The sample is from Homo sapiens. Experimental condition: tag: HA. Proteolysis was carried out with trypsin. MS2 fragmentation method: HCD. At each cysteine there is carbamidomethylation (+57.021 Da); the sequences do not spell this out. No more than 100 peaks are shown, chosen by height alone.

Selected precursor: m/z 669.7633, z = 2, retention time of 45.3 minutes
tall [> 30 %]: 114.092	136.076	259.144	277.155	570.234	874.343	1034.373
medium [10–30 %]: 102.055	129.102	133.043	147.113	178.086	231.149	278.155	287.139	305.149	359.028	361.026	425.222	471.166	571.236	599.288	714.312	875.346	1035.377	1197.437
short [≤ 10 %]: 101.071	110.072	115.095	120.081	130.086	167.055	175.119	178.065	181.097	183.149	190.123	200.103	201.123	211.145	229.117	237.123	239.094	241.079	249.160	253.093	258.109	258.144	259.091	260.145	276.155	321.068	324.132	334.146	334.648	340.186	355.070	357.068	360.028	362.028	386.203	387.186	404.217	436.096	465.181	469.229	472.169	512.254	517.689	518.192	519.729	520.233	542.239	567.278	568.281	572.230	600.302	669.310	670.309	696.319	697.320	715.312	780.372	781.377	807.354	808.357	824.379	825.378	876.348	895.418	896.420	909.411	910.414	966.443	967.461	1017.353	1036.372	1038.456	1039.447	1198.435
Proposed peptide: [Acetyl]-VYCCDSSFMK
Conf.: 0.99
Modifications: acetylation on the N-terminus
Theoretical neutral mass: 1337.5090 Da
Mass error: +2.3 ppm
Cleavages seen: 8 of 9
Source protein: Mitogen-activated protein kinase kinase kinase 5 (MAP3K5, Q99683)
Precursor neutral mass: 1337.512 Da
Order not fixed by the main ion series: F8-M9
Ion assignments: 147.11 y1, 425.22 y3, 512.25 y4, 599.29 y5, 714.31 y6, 874.34 y7, 1034.37 y8, 517.69 y8++, 1197.44 y9, 305.15 b2, 465.18 b3, 129.10 y1-H2O, 130.09 y1-NH3, 260.15 y2-H2O, 1017.35 y8-NH3, 287.14 b2-H2O, 114.09 a1, 277.16 a2, 321.07 int CC, 436.10 int CCD, 120.08 imm(F), 133.04 imm(C(cam)), 136.08 imm(Y), 115.10 a1 iso1, 278.16 a2 iso1, 518.19 y8++ iso1, 715.31 y6 iso1, 875.35 y7 iso1, 876.35 y7 iso2, 1035.38 y8 iso1, 1036.37 y8 iso2, 1198.44 y9 iso1
Apparently also in the isolation window: DHAM[Oxidation]VPLEEAAQEYQEK (3+), giving 253.09 b2, 276.16 y2, 324.13 b3, 471.17 b4, 567.28 y4, 570.23 b5, 696.32 y5, 780.37 b7, 824.38 y6, 895.42 y7, 909.41 b8, 1038.46 b9